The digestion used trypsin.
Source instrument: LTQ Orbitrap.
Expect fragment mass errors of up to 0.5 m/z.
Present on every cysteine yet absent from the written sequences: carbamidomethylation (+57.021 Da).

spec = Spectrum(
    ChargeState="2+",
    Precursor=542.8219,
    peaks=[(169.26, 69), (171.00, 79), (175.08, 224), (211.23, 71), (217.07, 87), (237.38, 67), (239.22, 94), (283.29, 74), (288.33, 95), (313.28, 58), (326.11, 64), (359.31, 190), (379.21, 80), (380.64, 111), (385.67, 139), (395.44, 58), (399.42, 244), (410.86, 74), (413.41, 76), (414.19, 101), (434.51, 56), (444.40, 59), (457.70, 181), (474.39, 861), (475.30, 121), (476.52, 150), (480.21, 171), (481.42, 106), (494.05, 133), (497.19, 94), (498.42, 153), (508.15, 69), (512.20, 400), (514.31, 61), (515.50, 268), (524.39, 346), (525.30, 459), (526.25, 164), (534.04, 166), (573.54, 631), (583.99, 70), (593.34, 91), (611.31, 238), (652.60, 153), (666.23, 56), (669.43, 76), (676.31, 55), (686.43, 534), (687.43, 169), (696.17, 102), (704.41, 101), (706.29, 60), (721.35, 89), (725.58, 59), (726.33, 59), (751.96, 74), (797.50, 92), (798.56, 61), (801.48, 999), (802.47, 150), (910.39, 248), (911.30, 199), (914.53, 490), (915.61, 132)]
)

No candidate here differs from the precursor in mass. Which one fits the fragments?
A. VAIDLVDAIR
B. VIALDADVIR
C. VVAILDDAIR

A, that is, VAIDLVDAIR.

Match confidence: secure, 99%
Ions assigned: 171.00: b2, 175.08: y1, 288.33: y2, 359.31: y3, 399.42: b4, 457.70: y8^2, 474.39: y4, 475.30: y4 isotope, 512.20: b5, 534.04: p-18^2, 573.54: y5, 593.34: b6-18, 611.31: b6, 669.43: y6-17, 686.43: y6, 687.43: y6 isotope, 726.33: b7, 797.50: b8, 798.56: b8 isotope, 801.48: y7, 802.47: y7 isotope, 910.39: b9, 914.53: y8, 915.61: y8 isotope